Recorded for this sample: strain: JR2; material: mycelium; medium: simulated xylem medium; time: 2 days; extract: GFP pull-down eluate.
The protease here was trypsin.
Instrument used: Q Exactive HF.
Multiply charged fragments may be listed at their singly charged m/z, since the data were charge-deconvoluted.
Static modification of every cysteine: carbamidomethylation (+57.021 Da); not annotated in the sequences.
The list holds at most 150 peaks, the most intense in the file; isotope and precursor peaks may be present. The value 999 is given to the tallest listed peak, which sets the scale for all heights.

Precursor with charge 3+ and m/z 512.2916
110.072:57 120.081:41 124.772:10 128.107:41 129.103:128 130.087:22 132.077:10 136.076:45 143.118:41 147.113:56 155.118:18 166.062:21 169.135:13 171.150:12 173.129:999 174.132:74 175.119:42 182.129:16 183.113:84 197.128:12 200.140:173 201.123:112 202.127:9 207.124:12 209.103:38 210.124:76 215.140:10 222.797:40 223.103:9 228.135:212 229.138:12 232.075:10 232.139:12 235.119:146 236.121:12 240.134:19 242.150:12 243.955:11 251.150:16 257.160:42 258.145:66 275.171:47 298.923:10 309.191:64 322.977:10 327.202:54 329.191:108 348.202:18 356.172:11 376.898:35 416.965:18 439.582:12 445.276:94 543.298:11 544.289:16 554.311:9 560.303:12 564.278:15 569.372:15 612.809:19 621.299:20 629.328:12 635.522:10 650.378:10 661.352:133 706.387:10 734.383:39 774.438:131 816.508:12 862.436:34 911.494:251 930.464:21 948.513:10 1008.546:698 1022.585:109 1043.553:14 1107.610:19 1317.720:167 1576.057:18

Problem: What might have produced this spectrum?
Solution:
1) TVQVVPHITDGIQK	99%

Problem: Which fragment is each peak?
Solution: y1 at 147.113, y2 at 275.171, y4 at 445.276, y5 at 560.303, y6 at 661.352, y7 at 774.438, y8 at 911.494, y9 at 1008.546, y10 at 1107.610, y10²⁺ at 554.311, b2 at 201.123, y1-H2O at 129.103, y1-NH3 at 130.087, y2-H2O at 257.160, y2-NH3 at 258.145, y12-NH3 at 1317.720, b2-H2O at 183.113, a2 at 173.129, int VP-CO at 169.135, int VP at 197.128, int VQ-CO at 200.140, int PH-CO at 207.124, int IT at 215.140, int VQ at 228.135, int PH at 235.119, int IQ at 242.150, int HI at 251.150, int VQV at 327.202, int PHI at 348.202, int PHITD at 564.278, int PHITDG at 621.299, immonium H at 110.072, a2 M+1 at 174.132, b2 M+1 at 202.127, int VQ M+1 at 229.138, int PH M+1 at 236.121

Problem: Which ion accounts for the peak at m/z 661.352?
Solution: The signal at m/z 661.352 is annotated y6: the last 6 residues (TDGIQK), charge 1+.

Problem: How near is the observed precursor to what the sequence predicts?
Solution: That is an error of +1.0 ppm, since the calculated m/z is 512.2911.

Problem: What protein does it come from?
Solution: CTP synthase (BJF96_g10415, A0A2J8DRB2), residues 110 to 123.